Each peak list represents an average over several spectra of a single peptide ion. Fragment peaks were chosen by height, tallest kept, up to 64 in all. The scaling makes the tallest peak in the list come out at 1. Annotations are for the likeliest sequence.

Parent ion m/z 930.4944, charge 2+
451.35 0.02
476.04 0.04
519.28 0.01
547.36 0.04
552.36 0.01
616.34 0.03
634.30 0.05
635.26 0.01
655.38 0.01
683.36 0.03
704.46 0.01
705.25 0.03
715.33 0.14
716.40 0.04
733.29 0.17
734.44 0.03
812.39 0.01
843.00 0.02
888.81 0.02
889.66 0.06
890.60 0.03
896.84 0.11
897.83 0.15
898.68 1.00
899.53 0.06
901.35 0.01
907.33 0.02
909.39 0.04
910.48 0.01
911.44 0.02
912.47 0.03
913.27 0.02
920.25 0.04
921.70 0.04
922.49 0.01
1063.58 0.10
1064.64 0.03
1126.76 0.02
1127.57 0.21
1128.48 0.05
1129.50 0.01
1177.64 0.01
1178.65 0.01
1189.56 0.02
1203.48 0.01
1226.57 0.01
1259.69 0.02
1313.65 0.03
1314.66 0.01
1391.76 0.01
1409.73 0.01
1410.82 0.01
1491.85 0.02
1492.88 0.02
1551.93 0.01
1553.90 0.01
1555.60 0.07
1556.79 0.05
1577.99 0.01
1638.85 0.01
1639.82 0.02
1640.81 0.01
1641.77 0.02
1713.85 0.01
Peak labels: 552.36 y2, 683.36 y3, 1127.57 y7, 1313.65 y9, 547.36 b3, 634.30 b4, 733.29 b5, 616.34 b4-H2O, 715.33 b5-H2O, 635.26 b4+i, 734.44 b5+i, 1128.48 y7+i, 1314.66 y9+i
Candidate sequences:
- [iTRAQ8plex]-GNASVPAM[Oxidation]EMTK[iTRAQ8plex] - very high, 99%
PTMs: an iTRAQ 8-plex tag on the N-terminus, oxidation on M8 and an iTRAQ 8-plex tag on K12 | Monoisotopic mass: 1858.9742 Da | Explained intensity: 25%

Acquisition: The sample analysed here came from Arabidopsis thaliana. Precursor fragmentation: CID. Fragment masses are of low resolution, good to about 0.5 m/z.